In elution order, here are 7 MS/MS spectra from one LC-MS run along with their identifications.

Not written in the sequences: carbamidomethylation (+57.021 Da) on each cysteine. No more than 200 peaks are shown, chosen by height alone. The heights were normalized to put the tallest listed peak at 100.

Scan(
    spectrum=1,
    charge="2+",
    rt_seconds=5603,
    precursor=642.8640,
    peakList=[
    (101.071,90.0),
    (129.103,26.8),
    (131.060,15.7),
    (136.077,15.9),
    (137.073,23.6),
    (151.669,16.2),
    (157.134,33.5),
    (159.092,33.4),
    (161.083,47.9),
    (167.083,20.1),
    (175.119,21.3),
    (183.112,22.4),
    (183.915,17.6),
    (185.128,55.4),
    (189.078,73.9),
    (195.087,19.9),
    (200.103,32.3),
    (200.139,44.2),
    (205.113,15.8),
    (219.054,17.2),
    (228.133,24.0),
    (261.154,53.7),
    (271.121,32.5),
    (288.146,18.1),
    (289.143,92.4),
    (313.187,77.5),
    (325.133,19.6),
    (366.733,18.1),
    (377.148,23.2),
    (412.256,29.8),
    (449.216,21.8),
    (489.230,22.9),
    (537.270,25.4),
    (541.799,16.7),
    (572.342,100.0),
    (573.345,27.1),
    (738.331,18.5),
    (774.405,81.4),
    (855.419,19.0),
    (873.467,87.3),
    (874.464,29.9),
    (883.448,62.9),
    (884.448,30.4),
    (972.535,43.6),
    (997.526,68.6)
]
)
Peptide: LAQVVSDPTLNK
Match probability: 0.99
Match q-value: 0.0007
Ions assigned:
m/z 572.342: y5
m/z 101.071: Q immonium
m/z 873.467: y8
m/z 774.405: y7
m/z 313.187: b3
m/z 185.128: b2
m/z 261.154: y2
m/z 972.535: y9
m/z 157.134: a2
m/z 874.464: y8 isotope
m/z 412.256: b4
m/z 573.345: y5 isotope
m/z 129.103: y1-H2O
m/z 541.799: y10-H2O++

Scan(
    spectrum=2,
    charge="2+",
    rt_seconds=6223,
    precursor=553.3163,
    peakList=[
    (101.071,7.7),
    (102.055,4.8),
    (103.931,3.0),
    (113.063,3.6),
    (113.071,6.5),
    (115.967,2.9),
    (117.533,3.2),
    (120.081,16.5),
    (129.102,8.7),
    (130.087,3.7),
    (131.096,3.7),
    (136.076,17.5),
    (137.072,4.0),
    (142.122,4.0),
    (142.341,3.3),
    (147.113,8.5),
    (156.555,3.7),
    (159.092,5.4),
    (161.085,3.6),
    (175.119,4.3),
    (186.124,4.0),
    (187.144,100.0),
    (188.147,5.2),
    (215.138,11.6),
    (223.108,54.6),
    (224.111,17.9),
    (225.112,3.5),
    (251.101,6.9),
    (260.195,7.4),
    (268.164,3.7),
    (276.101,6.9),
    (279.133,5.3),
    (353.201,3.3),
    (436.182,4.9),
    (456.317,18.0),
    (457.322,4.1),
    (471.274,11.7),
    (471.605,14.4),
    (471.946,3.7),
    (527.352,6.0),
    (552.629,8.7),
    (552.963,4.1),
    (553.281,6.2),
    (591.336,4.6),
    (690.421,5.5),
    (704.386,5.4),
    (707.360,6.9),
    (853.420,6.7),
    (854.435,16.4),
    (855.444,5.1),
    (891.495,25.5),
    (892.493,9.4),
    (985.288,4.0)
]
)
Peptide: TISNYAPVLK
Match probability: 0.99
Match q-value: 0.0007
Ions assigned:
m/z 187.144: a2
m/z 891.495: y8
m/z 456.317: y4
m/z 136.076: Y immonium
m/z 215.138: b2
m/z 892.493: y8 isotope
m/z 129.102: y1-H2O
m/z 147.113: y1
m/z 260.195: y2
m/z 527.352: y5
m/z 690.421: y6
m/z 188.147: a2 isotope
m/z 436.182: internal SNYA
m/z 457.322: y4 isotope
m/z 268.164: internal APV
m/z 130.087: y1-NH3

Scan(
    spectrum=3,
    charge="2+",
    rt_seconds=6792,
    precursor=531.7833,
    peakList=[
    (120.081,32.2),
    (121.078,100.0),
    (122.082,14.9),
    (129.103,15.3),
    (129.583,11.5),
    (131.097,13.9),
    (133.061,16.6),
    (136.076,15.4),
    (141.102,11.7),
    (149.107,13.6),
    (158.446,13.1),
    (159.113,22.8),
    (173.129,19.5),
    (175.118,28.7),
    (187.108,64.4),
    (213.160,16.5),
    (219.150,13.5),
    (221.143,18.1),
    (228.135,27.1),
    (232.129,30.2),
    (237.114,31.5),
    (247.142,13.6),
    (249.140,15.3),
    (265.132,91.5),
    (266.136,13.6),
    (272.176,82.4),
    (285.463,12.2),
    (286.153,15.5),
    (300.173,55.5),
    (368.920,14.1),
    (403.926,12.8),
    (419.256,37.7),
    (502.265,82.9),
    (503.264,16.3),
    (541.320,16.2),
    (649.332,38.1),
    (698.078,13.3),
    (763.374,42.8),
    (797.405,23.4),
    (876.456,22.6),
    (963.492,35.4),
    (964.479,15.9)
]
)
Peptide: VSLNFPTER
Match probability: 0.99
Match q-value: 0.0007; Source protein: Jacalin-type lectin domain-containing protein (LOC112287139, A9TBR3)
Ions assigned:
m/z 502.265: y4
m/z 187.108: b2
m/z 763.374: y6
m/z 649.332: y5
m/z 963.492: y8
m/z 120.081: F immonium
m/z 175.118: y1
m/z 159.113: a2
m/z 876.456: y7
m/z 503.264: y4 isotope
m/z 286.153: y2-H2O

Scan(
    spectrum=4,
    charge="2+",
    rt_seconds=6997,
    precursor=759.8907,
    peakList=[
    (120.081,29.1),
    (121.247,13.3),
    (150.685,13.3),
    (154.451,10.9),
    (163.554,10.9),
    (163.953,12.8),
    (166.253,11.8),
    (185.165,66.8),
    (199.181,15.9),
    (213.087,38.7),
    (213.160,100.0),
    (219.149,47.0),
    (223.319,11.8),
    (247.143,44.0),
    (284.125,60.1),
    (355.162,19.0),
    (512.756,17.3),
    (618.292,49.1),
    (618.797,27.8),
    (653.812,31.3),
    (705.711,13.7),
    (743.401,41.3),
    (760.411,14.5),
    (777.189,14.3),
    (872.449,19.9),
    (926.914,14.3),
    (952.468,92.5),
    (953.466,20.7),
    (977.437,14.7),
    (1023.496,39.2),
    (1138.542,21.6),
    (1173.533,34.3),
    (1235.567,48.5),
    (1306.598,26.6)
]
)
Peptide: IVAPDAPYSDETLK
Match probability: 0.90
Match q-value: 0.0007
Ions assigned:
m/z 213.160: b2
m/z 952.468: y8
m/z 185.165: a2
m/z 284.125: internal APD
m/z 618.292: y11++
m/z 1235.567: y11
m/z 1023.496: y9
m/z 213.087: internal PD
m/z 653.812: y12++
m/z 618.797: y11++ isotope
m/z 1306.598: y12
m/z 1138.542: y10
m/z 953.466: y8 isotope
m/z 355.162: internal APDA

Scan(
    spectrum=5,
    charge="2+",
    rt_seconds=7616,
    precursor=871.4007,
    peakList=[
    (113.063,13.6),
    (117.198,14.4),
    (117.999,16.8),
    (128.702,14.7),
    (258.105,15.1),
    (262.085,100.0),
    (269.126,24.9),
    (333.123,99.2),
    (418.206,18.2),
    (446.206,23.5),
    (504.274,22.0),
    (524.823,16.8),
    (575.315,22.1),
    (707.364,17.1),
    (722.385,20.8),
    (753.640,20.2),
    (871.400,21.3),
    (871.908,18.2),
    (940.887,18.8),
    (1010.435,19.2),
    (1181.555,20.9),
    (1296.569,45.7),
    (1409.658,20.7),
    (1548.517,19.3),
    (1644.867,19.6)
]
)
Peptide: M[Oxidation]NAIDEACVFAGTAQK
Match probability: 0.90
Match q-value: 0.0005; Source protein: X8 domain-containing protein (LOC112272767, A0A2K1IY61)
Ions assigned:
m/z 262.085: b2
m/z 333.123: b3
m/z 1296.569: y12
m/z 269.126: b3-CH4SO
m/z 446.206: b4
m/z 575.315: y6
m/z 504.274: y5
m/z 871.400: p++
m/z 1181.555: y11
m/z 722.385: y7
m/z 1409.658: y13
m/z 871.908: p++ isotope

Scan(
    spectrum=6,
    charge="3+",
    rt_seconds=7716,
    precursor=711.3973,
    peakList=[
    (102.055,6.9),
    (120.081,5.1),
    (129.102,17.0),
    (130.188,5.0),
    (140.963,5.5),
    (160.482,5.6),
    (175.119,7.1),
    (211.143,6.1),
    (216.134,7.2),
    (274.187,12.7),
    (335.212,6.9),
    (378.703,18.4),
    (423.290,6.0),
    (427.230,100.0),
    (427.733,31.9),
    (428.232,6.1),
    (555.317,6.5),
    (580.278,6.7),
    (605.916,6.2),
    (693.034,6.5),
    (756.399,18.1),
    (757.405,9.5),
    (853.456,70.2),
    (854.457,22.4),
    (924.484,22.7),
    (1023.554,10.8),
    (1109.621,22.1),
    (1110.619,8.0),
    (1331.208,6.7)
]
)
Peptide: SKPLVIENVEVAPPQAGEVR
Match probability: 0.90
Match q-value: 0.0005; Source protein: S-(hydroxymethyl)glutathione dehydrogenase (LOC112290780, A0A2K1JM97)
Ions assigned:
m/z 427.230: y8++
m/z 853.456: y8
m/z 427.733: y8++ isotope
m/z 924.484: y9
m/z 854.457: y8 isotope
m/z 1109.621: b10
m/z 378.703: y7++
m/z 756.399: y7
m/z 274.187: y2
m/z 1023.554: y10
m/z 757.405: y7 isotope
m/z 1110.619: b10 isotope
m/z 216.134: b2
m/z 175.119: y1
m/z 102.055: E immonium
m/z 555.317: b10++
m/z 211.143: internal PL
m/z 428.232: y8++ 2nd isotope

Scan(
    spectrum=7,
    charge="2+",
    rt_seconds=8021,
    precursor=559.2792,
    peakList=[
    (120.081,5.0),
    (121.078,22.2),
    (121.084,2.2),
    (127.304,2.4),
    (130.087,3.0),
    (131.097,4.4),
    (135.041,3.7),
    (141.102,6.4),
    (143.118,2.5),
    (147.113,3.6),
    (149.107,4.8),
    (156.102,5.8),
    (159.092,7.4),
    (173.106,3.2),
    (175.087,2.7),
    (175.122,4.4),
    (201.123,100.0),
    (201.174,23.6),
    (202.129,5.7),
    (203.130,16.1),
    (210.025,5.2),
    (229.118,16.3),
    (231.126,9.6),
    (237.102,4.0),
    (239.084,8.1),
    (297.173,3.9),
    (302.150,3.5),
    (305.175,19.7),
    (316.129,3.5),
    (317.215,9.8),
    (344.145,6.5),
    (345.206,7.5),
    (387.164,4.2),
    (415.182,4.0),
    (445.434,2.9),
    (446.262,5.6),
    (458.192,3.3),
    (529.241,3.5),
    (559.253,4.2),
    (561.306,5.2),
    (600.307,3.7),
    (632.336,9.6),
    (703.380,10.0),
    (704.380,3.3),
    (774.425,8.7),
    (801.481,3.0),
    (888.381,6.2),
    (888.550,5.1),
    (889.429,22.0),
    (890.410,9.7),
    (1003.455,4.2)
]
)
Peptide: DIDAAWEAVK
Match probability: 0.99
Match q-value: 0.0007
Ions assigned:
m/z 201.123: a2
m/z 889.429: y8
m/z 229.118: b2
m/z 703.380: y6
m/z 317.215: y3
m/z 632.336: y5
m/z 774.425: y7
m/z 159.092: W immonium
m/z 344.145: b3
m/z 202.129: a2 isotope
m/z 446.262: y4
m/z 387.164: internal AWE
m/z 415.182: b4
m/z 147.113: y1
m/z 316.129: internal WE
m/z 704.380: y6 isotope
m/z 130.087: y1-NH3

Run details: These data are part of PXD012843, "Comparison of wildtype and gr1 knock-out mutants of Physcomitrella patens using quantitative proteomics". The biological material was derived from Physcomitrium patens. The sample: material: protonema; treatment: high light; time: 1 h; mixed genotypes: wild type background (plastid roGFP2 sensor line) and gr1 knockout. The proteins were cleaved with trypsin. For these measurements the instrument was Q Exactive and fragmentation was done by HCD.